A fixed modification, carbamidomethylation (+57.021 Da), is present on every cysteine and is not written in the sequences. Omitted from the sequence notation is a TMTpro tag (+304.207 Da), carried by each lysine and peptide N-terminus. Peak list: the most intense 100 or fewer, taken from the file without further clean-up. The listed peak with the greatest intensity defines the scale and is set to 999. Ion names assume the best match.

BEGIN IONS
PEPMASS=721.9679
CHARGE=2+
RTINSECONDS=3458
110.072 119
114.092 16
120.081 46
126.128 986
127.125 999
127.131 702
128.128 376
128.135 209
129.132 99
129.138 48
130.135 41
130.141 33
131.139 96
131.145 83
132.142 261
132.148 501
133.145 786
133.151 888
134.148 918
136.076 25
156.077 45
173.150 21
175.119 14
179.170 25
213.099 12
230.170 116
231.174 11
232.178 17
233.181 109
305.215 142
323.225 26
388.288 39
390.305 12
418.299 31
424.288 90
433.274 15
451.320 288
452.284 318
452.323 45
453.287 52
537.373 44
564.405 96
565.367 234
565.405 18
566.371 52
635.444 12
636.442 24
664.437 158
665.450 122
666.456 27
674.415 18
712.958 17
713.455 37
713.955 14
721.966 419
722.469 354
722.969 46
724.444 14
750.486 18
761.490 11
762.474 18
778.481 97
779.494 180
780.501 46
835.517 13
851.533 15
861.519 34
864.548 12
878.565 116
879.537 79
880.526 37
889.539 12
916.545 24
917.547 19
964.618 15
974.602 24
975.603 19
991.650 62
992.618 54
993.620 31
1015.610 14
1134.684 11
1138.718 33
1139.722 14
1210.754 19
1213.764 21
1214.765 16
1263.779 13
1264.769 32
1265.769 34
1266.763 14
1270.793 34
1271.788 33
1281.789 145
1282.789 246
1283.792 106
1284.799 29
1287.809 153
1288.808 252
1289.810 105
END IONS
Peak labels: tag reporter 127.13 | tag reporter 126.13 | tag reporter 134.15 | tag reporter 133.15 | tag reporter 133.15 | tag reporter 127.13 | tag reporter 132.15 | prec^2 721.97 | tag reporter 128.13 | prec^2 iso1 722.47 | b1 452.28 | y1 451.32 | tag reporter 132.14 | b2 565.37 | tag reporter 128.14 | y4 779.49 | b3 664.44 | intact tag 305.22 | y3 665.45 | y5 878.57 | tag reporter 129.13 | b4 778.48 | tag reporter 131.14 | y2 564.41 | a1 424.29 | tag reporter 131.15 | y6 991.65 | b6 992.62 | b2 iso1 566.37 | b1 iso1 453.29 | tag reporter 129.14 | y4 iso1 780.50 | immonium F 120.08 | prec^2 iso2 722.97 | y1 iso1 452.32 | a2 537.37 | tag reporter 130.14 | prec-17^2 713.46 | b5-18 861.52 | tag reporter 130.14 | b6 iso1 993.62 | y3 iso1 666.46 | b6-18 974.60 | a3 636.44 | b6-18 iso1 975.60 | y4-17 762.47 | y2 iso1 565.41 | a4 750.49 | prec-18^2 712.96 | a6 964.62 | prec-17^2 iso1 713.96 | y4-18 761.49
Sequence: FIVNTLK [85%]; else FLVNTLK [15%]
These differ only by I and L, which have the same mass.
Elemental formula: C56[13C]14H117N11[15N]4O16
Precursor error: +4.1 ppm
Intensity explained: 82%
Bonds covered: 6 of 6
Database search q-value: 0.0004
Measured neutral mass: 1441.921 Da
Order not shown by the fragments: none

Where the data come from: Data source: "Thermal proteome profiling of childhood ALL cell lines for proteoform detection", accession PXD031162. Sample species: Homo sapiens. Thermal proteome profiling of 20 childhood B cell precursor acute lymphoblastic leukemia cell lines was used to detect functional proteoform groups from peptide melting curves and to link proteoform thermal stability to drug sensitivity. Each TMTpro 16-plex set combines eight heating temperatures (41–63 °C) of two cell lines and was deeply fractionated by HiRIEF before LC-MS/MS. Proteolysis was carried out with trypsin. Note that the data were acquired on Q Exactive HF with HCD fragmentation.